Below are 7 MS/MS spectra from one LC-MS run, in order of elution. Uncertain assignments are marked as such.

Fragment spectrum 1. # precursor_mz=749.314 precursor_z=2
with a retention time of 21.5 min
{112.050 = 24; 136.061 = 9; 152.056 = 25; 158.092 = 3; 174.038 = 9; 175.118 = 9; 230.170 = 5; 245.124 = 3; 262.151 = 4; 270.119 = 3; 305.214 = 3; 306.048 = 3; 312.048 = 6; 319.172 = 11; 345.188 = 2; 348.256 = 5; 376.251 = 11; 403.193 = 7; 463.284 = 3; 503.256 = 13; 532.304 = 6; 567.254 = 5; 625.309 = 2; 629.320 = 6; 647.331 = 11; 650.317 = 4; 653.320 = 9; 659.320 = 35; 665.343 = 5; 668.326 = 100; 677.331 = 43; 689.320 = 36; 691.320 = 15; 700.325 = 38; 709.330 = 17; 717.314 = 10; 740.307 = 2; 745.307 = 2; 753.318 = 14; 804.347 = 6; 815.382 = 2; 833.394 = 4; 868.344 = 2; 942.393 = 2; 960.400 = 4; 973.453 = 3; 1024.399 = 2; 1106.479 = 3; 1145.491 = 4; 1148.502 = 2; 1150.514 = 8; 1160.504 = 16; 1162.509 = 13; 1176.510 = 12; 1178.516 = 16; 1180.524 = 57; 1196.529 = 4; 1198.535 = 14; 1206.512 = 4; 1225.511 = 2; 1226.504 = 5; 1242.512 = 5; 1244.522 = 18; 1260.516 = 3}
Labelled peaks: 700.325 is parent-H3PO4++ | 689.320 is y7-CH4SO | 753.318 is y7 | 503.256 is y5-CH4SO | 647.331 is b4-H3PO4 | 376.251 is b1 | 717.314 is a4 | 175.118 is y1 | 804.347 is y8-CH4SO | 532.304 is b3-H3PO4 | 348.256 is a1 | 567.254 is y5 | 833.394 is b6-H3PO4 | 262.151 is y2 | 463.284 is b2 | 158.092 is y1-NH3 | 305.214 is tag ion | 245.124 is y2-NH3 | 740.307 is parent-H2O++ | 745.307 is b4 | 868.344 is y8 | 1024.399 is y10-H3PO4 | 345.188 is y3-CH4SO
Candidates, best first:
* (+304.21)-ASS(+79.97)DGEGTM(+15.99)SR 90%

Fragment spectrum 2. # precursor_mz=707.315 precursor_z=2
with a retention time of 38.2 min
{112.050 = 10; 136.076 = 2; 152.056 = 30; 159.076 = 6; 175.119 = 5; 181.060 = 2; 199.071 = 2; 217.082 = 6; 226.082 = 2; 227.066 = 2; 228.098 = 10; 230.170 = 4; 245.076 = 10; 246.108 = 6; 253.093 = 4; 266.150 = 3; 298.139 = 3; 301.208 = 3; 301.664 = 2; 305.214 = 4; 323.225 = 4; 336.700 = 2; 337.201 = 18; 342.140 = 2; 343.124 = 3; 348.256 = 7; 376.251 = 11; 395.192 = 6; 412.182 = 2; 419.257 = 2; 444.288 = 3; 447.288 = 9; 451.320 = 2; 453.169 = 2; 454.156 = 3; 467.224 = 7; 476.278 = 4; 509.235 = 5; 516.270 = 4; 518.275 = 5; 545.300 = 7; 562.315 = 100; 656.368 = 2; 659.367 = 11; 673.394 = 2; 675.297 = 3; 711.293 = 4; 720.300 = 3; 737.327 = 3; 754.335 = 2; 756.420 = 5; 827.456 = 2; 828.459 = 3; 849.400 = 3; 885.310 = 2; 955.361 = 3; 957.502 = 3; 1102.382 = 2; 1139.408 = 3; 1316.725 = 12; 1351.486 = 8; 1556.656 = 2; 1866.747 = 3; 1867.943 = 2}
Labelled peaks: 562.315 is b3 | 659.367 is b4 | 376.251 is b1 | 447.288 is b2 | 348.256 is a1 | 395.192 is int PPAE | 246.108 is y3-H3PO4 | 159.076 is y2-H3PO4 | 756.420 is b5 | 509.235 is int PPAEN | 305.214 is tag ion | 298.139 is int PAE | 266.150 is int PPA | 827.456 is b6 | 754.335 is y8-H3PO4 | 412.182 is int PAEN
Candidates, best first:
* (+304.21)-AADPPAENSS(+79.97)A 55%
* (+304.21)-AADPPAENS(+79.97)SA 45%

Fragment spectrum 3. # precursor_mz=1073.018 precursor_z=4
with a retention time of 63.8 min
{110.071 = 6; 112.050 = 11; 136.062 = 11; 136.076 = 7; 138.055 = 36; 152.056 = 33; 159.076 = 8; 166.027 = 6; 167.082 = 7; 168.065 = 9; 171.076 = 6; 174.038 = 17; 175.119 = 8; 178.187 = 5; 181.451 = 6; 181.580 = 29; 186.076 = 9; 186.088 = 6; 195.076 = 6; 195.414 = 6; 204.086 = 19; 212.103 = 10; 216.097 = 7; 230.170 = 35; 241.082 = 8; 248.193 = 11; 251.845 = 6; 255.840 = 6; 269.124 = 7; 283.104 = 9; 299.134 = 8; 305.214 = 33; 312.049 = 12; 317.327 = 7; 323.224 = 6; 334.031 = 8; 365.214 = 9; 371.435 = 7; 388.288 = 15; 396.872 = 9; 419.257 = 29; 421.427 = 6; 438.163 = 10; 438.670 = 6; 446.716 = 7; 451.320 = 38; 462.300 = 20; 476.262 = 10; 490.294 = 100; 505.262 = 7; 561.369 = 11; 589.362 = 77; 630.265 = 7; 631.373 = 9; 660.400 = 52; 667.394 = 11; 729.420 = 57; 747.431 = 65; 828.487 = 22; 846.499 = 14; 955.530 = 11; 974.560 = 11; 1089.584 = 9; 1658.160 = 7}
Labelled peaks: 490.294 is b2 | 589.362 is b3 | 747.431 is b5 | 729.420 is b5-H2O | 660.400 is b4 | 451.320 is y1 | 305.214 is tag ion | 419.257 is b1 | 828.487 is b6-H2O | 462.300 is a2 | 846.499 is b6 | 667.394 is y3 | 974.560 is b7 | 561.369 is a3 | 212.103 is int GPG | 1089.584 is b8 | 159.076 is int AS | 216.097 is int SGA | 269.124 is int GPGG | 186.088 is int NA
Candidates, best first:
* (+304.21)-NAVASVQN(+0.98)GPGGGT(+79.97)SSSSIGNASK(+304.21)SDESGAEETDK(+304.21) 85%

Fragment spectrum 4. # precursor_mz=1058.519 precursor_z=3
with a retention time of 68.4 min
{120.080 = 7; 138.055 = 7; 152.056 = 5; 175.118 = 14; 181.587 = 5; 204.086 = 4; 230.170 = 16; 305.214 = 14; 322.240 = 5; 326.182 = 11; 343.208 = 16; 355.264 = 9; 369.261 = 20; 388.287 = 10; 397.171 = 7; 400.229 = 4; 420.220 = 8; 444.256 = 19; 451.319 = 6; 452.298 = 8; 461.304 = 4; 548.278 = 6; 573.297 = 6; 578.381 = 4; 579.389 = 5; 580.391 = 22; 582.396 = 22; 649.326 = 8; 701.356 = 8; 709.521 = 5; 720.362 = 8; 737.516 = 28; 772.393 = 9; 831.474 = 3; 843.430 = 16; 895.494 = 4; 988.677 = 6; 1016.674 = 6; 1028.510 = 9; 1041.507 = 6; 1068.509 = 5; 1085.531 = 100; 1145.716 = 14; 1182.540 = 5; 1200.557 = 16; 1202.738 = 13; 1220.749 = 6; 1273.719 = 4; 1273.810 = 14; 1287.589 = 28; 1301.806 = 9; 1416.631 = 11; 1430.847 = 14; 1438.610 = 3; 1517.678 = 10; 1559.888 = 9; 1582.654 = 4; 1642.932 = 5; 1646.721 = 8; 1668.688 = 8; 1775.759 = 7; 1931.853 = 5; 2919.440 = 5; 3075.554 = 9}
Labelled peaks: 1085.531 is y11 | 737.516 is b1 | 369.261 is b1++ | 444.256 is y4 | 343.208 is y3 | 843.430 is y8 | 305.214 is tag ion | 175.118 is y1 | 1430.847 is b8-H3PO4 | 1145.716 is b5-H3PO4 | 1202.738 is b6-H3PO4 | 326.182 is y3-NH3 | 1301.806 is b7-H3PO4 | 1559.888 is b9-H3PO4 | 772.393 is y7 | 1028.510 is y10 | 452.298 is b3-H3PO4++ | 701.356 is y6 | 573.297 is y5 | 1016.674 is b4-H3PO4 | 1182.540 is y12-NH3 | 709.521 is a1 | 1068.509 is y11-NH3 | 895.494 is b11-H3PO4++
Candidates, best first:
* (+304.21)-K(+304.21)PS(+79.97)LEGVEETESNGGQAAQETPAR 90%

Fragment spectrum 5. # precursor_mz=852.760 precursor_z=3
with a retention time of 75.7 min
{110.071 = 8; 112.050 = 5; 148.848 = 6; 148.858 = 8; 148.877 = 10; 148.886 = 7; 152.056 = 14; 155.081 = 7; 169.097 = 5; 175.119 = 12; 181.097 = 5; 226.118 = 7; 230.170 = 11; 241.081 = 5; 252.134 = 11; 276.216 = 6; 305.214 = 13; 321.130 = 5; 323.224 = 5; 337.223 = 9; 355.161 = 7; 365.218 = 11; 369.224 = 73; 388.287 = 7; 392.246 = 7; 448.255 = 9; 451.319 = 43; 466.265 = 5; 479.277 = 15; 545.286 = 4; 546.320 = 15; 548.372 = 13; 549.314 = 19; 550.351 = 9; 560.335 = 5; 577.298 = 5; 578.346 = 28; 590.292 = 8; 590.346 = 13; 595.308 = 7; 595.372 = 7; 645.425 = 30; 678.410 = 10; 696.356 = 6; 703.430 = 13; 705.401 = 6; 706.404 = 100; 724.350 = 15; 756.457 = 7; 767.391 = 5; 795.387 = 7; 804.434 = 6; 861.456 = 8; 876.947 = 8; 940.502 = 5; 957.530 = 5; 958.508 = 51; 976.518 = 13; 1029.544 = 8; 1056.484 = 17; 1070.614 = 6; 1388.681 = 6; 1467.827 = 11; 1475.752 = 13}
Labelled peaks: 706.404 is b4 | 369.224 is y3 | 958.508 is y10-H3PO4 | 578.346 is b3 | 549.314 is y5-H3PO4 | 1056.484 is y10 | 479.277 is b2 | 305.214 is tag ion | 175.119 is y1 | 365.218 is int PPGL | 252.134 is int PPG | 678.410 is a4 | 550.351 is a3 | 1029.544 is y11-H3PO4 | 861.456 is y9-H3PO4 | 876.947 is y18-H3PO4++ | 595.308 is int PPGLTE | 355.161 is int EAPG | 155.081 is int PG | 392.246 is b1 | 226.118 is int QP | 804.434 is y8-H3PO4 | 1388.681 is y14-H3PO4 | 1070.614 is b8 | 466.265 is int PPGLT | 169.097 is int AP | 957.530 is b7 | 560.335 is b3-H2O | 940.502 is b7-NH3
Candidates, best first:
* (+304.21)-SSVQPPGLTEEAPGPASPT(+79.97)PPR 85%
* (+304.21)-SSVQPPGLTEEAPGPAS(+79.97)PTPPR 15%

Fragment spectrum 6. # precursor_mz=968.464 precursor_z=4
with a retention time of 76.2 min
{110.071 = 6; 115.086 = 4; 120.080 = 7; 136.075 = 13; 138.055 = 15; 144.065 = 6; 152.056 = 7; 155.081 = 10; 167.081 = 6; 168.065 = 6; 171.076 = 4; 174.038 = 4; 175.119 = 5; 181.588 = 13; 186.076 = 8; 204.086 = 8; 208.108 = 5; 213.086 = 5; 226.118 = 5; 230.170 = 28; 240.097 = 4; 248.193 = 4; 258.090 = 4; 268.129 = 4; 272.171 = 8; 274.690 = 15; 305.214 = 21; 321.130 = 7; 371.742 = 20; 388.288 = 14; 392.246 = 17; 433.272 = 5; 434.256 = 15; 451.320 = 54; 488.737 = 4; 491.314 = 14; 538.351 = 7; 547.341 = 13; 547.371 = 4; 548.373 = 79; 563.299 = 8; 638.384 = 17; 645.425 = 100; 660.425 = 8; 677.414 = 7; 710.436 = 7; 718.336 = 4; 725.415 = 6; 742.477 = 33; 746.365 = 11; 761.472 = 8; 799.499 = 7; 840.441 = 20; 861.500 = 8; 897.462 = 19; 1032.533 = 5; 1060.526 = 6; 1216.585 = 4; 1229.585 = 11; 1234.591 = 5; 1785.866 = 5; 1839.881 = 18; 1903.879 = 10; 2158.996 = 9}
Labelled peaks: 645.425 is y3 | 548.373 is y2 | 451.320 is y1 | 742.477 is y4 | 305.214 is tag ion | 840.441 is b5 | 371.742 is y4++ | 897.462 is b6 | 392.246 is b1 | 638.384 is b3 | 274.690 is y2++ | 491.314 is b2 | 136.075 is imm. Y | 155.081 is int PG | 799.499 is y5 | 120.080 is imm. F | 725.415 is b4 | 213.086 is int PD
Candidates, best first:
* (+304.21)-SVFSN(+0.98)GY(+79.97)SSPGM(+15.99)RPDVSSPPSSSSTATGPPPK(+304.21) 90%

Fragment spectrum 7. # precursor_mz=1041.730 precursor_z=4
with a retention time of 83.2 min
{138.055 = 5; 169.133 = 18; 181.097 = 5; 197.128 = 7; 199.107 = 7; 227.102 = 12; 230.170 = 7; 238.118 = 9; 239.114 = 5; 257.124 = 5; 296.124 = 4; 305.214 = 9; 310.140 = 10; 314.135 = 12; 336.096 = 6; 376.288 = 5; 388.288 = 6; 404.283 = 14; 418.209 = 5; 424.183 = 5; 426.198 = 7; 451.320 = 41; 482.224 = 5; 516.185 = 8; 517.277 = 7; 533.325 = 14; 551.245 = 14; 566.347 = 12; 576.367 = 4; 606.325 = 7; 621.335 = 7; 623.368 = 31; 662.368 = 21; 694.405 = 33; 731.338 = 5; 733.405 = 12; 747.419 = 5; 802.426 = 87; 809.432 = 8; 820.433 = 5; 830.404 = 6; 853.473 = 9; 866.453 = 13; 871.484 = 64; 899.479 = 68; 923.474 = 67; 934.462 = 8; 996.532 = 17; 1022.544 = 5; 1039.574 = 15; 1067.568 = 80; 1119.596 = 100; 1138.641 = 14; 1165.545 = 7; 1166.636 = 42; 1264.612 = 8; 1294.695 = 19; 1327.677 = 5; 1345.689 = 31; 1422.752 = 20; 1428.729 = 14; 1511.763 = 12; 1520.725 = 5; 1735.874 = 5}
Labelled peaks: 1119.596 is y9 | 802.426 is b5-H3PO4 | 1067.568 is b8-H3PO4 | 899.479 is b6-H3PO4 | 923.474 is y7 | 1166.636 is b9-H3PO4 | 451.320 is y1 | 694.405 is y4 | 623.368 is y3 | 1345.689 is y11 | 662.368 is b3 | 1422.752 is b11-H3PO4 | 1294.695 is b10-H3PO4 | 169.133 is int PV-CO | 996.532 is b7-H3PO4 | 1428.729 is y12-H3PO4 | 404.283 is b1 | 533.325 is b2 | 866.453 is y6 | 566.347 is y2 | 227.102 is int PE | 733.405 is b4 | 314.135 is int PTD | 305.214 is tag ion | 1264.612 is b9 | 809.432 is y5 | 426.198 is int PVGGD | 621.335 is int PPAVQQ | 1165.545 is b8 | 197.128 is int PV | 199.107 is int PT | 336.096 is int AS(+79.97)P | 181.097 is int PT-H2O | 1022.544 is y8 | 257.124 is int QQ | 482.224 is int PTDPA | 1327.677 is y11-H2O | 1520.725 is b11 | 1735.874 is b14-H3PO4 | 376.288 is a1 | 296.124 is int PTD-H2O
Candidates, best first:
* (+304.21)-VEEAS(+79.97)PPAVQQPTDPAS(+79.97)PTVATT(+79.97)PEPVGGDAGDK(+304.21) 75%
* (+304.21)-VEEAS(+79.97)PPAVQQPTDPASPT(+79.97)VATT(+79.97)PEPVGGDAGDK(+304.21) 10%

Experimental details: Origin (species): Mus musculus. The study asks whether the phosphatases Phlpp1 and Phlpp2 regulate endochondral ossification and how their loss changes chondrocyte signaling. Chondrocytes from wild type, Phlpp1-/-, Phlpp2-/- and Phlpp1/2 double knockout mice were profiled by TMTpro-multiplexed total and phospho-proteomics, alongside transcriptomics. Peptides were generated by digestion with trypsin. Spectrometer: Orbitrap Fusion Lumos.